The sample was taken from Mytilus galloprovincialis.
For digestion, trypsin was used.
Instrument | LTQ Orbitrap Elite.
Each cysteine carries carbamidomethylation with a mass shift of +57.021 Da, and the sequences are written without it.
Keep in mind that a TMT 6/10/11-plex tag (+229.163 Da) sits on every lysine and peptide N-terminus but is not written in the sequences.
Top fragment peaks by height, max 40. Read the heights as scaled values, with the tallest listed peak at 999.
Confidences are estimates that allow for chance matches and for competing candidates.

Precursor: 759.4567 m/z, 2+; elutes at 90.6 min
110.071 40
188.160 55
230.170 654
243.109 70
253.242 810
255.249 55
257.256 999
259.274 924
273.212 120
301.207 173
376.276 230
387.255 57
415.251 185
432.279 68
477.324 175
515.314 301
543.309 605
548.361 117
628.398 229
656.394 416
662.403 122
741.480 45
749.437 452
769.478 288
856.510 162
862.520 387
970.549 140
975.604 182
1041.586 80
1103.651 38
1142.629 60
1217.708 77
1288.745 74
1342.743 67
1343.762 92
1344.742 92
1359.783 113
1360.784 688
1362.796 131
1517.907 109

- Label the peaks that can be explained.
  230.170 tag ion | 243.109 NQ internal | 273.212 a1 | 301.207 b1 | 376.276 y1 | 387.255 a2 | 415.251 b2 | 477.324 y2 | 515.314 a3 | 543.309 b3 | 548.361 y3 | 628.398 a4 | 656.394 b4 | 662.403 y4 | 741.480 a5 | 749.437 y5 | 769.478 b5 | 856.510 b6 | 862.520 y6 | 970.549 b7 | 975.604 y7 | 1041.586 b8 | 1142.629 b9 | 1217.708 y9 | 1517.907 precursor

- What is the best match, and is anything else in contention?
  ANQIISNATK, probability 0.99

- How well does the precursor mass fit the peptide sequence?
  Referenced to the computed m/z of 759.4562, the error is +0.6 ppm.

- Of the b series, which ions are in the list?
  b1, b2, b3, b4, b5, b6, b7, b8 and b9.